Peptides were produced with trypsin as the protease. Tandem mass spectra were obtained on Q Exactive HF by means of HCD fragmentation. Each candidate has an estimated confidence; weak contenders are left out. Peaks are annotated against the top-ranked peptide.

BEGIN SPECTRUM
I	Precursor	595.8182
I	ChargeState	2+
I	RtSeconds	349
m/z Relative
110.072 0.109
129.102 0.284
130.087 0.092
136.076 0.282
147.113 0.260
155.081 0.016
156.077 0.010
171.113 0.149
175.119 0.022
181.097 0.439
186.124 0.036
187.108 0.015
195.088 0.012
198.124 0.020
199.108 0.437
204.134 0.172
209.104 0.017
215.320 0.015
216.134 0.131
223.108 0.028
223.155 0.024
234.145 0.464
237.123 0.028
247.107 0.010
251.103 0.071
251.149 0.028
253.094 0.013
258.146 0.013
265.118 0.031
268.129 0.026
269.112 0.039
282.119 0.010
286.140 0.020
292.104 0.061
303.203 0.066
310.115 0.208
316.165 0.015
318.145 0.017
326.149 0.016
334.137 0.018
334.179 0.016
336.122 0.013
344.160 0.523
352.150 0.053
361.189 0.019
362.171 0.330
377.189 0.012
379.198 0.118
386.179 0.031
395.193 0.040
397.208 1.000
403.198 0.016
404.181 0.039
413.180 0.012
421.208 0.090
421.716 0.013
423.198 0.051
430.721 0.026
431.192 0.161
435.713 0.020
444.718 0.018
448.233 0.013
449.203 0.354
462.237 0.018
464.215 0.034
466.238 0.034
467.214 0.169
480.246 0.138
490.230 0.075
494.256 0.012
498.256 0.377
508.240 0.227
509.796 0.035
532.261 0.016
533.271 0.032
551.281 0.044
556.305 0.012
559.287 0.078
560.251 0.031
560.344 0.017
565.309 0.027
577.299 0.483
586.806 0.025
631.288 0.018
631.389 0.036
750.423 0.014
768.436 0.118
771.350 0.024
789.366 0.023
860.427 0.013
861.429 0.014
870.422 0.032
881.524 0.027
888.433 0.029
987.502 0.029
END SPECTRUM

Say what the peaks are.
y1+	147.113
y2+	204.134
y3+	303.203
y6+	560.344
y7+	631.389
y8+	768.436
y9+	881.524
y10++	509.796
b3+	310.115
b4+	423.198
b5+	560.251
b6+	631.288
b8+	789.366
b8++	395.193
b9+	888.433
b9++	444.718
b10+	987.502
b10++	494.256
y1-H2O+	129.102
y1-NH3+	130.087
y2-H2O+	186.124
y2-NH3+	187.108
y8-H2O+	750.423
b3-H2O+	292.104
b8-H2O+	771.350
b8-H2O++	386.179
b9-H2O+	870.422
b9-H2O++	435.713
a3+	282.119
a5+	532.261
parent-H2O++	586.806
imm H	110.072

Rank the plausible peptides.
GDHIHAGTVVGK
Confidence: confident

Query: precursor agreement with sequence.
The error is +1.2 ppm, given a calculated m/z of 595.8175.

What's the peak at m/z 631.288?
m/z 631.288 is identified as b6+, representing the first 6 residues (GDHIHA), charge 1+.

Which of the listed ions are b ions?
b3, b4, b5, b6, b8, b9 and b10.